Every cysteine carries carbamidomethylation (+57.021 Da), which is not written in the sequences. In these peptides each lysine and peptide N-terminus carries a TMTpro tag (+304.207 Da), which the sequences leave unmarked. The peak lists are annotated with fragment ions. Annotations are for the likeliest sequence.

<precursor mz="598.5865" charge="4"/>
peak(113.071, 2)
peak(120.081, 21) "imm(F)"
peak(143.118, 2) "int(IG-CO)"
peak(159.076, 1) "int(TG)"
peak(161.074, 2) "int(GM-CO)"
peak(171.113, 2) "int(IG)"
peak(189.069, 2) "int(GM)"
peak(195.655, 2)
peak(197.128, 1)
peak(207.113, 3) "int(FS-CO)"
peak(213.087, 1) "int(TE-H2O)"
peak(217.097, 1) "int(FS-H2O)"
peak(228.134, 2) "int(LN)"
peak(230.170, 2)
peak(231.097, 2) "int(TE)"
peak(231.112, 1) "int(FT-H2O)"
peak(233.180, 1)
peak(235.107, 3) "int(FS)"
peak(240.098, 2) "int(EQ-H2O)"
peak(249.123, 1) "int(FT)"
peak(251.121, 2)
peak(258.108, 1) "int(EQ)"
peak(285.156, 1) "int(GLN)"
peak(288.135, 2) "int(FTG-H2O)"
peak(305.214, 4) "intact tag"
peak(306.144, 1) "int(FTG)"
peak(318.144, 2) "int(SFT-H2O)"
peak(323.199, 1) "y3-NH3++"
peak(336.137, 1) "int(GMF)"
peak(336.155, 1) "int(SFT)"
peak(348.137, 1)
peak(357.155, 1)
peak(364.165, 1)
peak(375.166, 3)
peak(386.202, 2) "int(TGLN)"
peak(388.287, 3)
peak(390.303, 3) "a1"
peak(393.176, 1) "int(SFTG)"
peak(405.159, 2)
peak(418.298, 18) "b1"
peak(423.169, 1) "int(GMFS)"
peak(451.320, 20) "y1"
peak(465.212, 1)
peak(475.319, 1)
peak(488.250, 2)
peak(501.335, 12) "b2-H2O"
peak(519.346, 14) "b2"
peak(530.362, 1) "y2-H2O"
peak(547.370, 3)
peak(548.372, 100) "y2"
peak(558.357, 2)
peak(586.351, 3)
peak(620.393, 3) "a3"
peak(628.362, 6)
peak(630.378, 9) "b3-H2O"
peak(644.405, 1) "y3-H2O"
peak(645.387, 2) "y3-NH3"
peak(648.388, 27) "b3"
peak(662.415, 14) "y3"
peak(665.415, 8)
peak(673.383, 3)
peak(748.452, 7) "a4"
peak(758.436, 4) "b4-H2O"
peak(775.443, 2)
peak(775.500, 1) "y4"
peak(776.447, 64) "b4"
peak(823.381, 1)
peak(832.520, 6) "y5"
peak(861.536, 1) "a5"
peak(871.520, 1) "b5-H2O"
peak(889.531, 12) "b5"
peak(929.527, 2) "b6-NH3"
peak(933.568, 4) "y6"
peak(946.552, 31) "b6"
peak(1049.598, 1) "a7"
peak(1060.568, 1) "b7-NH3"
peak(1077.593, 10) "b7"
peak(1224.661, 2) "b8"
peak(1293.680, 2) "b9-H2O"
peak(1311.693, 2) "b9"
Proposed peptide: ITEQIGMFSFTGLNPK, 0.99
Formula: C97[13C]14H177N21[15N]4O30S | Mass error: +0.2 ppm | Share of listed intensity explained: 89% | Bond coverage: 15 of 15 | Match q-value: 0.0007 | Source protein: Aspartate aminotransferase, cytoplasmic (Got1, P13221) | Protein's organism: Rattus norvegicus | Measured neutral mass: 2390.317 Da | Cleavage: one end was not made by the enzyme

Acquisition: The biological material was derived from Rattus norvegicus. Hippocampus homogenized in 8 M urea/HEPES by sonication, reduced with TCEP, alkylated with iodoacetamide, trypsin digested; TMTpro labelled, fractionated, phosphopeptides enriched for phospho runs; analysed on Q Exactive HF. Peptides were produced with trypsin as the protease. MS instrument: Q Exactive HF.